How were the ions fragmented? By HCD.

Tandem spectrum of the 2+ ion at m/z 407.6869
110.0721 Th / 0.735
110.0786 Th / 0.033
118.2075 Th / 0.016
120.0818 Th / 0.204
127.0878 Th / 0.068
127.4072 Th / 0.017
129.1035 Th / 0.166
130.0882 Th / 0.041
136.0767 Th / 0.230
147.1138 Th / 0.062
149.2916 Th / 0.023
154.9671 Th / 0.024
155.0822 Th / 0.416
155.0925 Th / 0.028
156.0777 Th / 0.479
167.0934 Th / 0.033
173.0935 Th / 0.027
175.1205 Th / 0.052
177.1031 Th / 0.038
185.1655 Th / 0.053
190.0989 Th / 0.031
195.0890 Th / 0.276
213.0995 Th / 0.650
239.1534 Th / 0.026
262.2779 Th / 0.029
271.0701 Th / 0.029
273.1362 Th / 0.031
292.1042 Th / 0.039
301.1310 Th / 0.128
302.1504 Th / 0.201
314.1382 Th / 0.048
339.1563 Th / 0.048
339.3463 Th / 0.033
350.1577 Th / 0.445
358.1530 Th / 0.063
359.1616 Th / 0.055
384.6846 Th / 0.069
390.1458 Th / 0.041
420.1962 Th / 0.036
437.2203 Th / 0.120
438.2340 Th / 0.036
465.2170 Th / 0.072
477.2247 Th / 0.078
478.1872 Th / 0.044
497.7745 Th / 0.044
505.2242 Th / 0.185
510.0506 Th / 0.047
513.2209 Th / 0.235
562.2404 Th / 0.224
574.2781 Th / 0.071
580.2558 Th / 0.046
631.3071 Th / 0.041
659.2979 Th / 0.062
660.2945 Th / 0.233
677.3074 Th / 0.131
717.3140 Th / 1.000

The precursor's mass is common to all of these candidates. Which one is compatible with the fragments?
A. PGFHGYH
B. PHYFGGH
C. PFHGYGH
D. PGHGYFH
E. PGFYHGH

E.

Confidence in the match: 99%
Peak assignments: immonium H (110.07), immonium F (120.08), a2 (127.09), immonium Y (136.08), b2 (155.08), y1 (156.08), y2-H2O (195.09), y2 (213.10), internal YH-CO (273.14), internal YH (301.13), b3 (302.15), y3 (350.16), internal YHG (358.15), y6++ (359.16), a4 (437.22), b4 (465.22), internal GFYH (505.22), y4 (513.22), a6 (631.31), b6 (659.30), y5 (660.29), y6 (717.31)